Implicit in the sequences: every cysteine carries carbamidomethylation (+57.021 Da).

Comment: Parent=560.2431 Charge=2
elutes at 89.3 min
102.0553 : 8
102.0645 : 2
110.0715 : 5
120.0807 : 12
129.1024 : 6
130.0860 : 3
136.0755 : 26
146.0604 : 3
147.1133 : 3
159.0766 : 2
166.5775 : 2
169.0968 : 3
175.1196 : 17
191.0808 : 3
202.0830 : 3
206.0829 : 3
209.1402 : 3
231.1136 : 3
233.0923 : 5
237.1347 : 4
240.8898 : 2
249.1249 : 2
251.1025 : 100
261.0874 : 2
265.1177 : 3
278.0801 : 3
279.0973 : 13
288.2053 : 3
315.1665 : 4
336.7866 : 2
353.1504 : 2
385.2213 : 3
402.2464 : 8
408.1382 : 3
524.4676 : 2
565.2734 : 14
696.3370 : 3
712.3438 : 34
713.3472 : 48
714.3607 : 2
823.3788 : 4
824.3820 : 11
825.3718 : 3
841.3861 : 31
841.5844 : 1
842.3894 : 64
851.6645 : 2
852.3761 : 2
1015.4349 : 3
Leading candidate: DYEFM[+31.9898]NIR
Match probability: 90%
Also possible: none found
PTMs: dioxidation on M5; Chemical formula: C48H70N12O17S; Theoretical neutral mass: 1118.4703 Da; Error: +1.2 ppm; Explained intensity: 57%; Backbone bonds with an ion: 6 of 7; Protein match: Cytochrome c oxidase subunit 13, mitochondrial (COX13, P32799); Residues: 95-102; Species: Saccharomyces cerevisiae; Order taken from the database: D1-Y2
Interpreted peaks: 175.12 [y1 +R], 288.21 [y2 +I], 402.25 [y3 +N], 565.27 [y4 +M[+31.9898]], 712.34 [y5 +F], 841.39 [y6 +E], 279.10 [b2 +DY], 408.14 [b3 +E], 385.22 [y3-NH3], 823.38 [y6-H2O], 261.09 [b2-H2O], 251.10 [a2], 278.08 [M[+31.9898]N internal], 102.06 [imm E], 120.08 [imm F], 136.08 [imm Y]

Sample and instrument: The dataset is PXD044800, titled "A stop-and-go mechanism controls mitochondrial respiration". The analysed material came from Saccharomyces cerevisiae. Sample details: material: mitochondria. Digestion of the proteins employed trypsin. Acquisition instrument: Orbitrap Exploris 480.